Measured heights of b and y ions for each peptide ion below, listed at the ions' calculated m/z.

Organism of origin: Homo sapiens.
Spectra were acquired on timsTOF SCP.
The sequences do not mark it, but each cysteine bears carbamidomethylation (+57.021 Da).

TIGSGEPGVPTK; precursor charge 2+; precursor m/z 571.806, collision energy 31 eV
215.1390 357 b2
272.1605 201 b3
345.2133 999 y3
359.1925 275 b4
545.2566 272 b6
598.3559 399 y6
642.3093 441 b7
699.3308 328 b8
727.3985 251 y7
784.4199 374 y8
798.3992 279 b9
871.4520 402 y9
928.4734 893 y10
996.4996 357 b11

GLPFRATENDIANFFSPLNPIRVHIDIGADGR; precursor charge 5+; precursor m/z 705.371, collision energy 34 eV
588.3100 504 y6
700.3519 999 b13 2+
703.3369 714 y7
743.4199 504 b7
1101.5323 95 b10

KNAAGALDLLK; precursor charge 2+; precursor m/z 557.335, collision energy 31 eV
243.1452 779 b2
260.1969 808 y2
373.2809 283 y3
385.2194 836 b4
442.2408 503 b5
488.3079 340 y4
601.3920 588 y5
626.3621 631 b7
672.4291 999 y6
729.4505 609 y7
741.3890 517 b8
800.4876 779 y8
854.4730 319 b9
871.5247 369 y9
985.5677 708 y10

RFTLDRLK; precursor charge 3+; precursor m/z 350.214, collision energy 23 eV
395.2219 942 b6 2+
405.2245 999 b3
416.2980 754 y3
518.3085 735 b4
531.3250 971 y4
633.3355 829 b5
644.4090 405 y5